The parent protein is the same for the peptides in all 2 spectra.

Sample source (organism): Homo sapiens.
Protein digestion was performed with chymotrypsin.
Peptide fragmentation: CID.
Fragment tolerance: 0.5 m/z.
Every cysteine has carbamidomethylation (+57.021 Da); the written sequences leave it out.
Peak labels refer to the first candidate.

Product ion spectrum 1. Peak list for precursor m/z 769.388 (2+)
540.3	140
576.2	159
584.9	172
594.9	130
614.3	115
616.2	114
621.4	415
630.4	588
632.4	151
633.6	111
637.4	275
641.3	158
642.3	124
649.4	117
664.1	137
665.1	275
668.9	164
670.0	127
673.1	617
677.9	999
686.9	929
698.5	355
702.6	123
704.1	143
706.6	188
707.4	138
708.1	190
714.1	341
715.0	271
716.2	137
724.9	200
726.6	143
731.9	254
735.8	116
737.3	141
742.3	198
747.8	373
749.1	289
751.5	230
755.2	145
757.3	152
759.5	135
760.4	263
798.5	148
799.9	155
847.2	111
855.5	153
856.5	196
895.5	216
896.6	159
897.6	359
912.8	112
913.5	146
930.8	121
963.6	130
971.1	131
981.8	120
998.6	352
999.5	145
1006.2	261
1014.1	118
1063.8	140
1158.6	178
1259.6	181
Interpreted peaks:
y4 540.3
y5 641.3
b8 798.5
b9 897.6
b10 998.6
b11 1158.6
b12 1259.6
b12^2 630.4
b13^2 686.9
parent-H2O^2 760.4
b10 iso1 999.5
Rank 1: ALGGEDVRVTCTLF - 0.99

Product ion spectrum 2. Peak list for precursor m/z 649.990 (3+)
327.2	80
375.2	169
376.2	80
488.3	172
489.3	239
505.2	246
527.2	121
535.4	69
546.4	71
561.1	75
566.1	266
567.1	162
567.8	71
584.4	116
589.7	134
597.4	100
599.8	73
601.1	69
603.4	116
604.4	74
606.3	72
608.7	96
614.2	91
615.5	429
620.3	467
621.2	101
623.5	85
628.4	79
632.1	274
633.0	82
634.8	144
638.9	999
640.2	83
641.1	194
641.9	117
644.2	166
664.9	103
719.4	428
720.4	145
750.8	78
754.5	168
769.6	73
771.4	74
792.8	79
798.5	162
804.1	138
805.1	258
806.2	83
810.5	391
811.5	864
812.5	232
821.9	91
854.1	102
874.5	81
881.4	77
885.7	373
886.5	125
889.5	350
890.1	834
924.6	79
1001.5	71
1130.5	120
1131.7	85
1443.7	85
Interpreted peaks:
y4 505.2
y5 620.3
y6 719.4
y15^2 854.1
y16^2 889.5
b10 1001.5
b11 1130.5
b11^2 566.1
b12^2 615.5
b13^2 664.9
b14 1443.7
b15^2 771.4
b17^2 885.7
y4-NH3 488.3
b12-H2O^2 606.3
parent-H2O^3 644.2
y5 iso1 621.2
y6 iso1 720.4
b11 iso1 1131.7
Rank 1: AVAATDCIAKEVVDPTKC - 0.99

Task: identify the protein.
Alpha-2-HS-glycoprotein (AHSG, P12763, Bos taurus).

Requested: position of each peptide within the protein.
AVAATDCIAKEVVDPTKC (202-219), ALGGEDVRVTCTLF (238-251).

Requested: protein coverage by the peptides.
Coverage by residue: 32 of 359 (9%).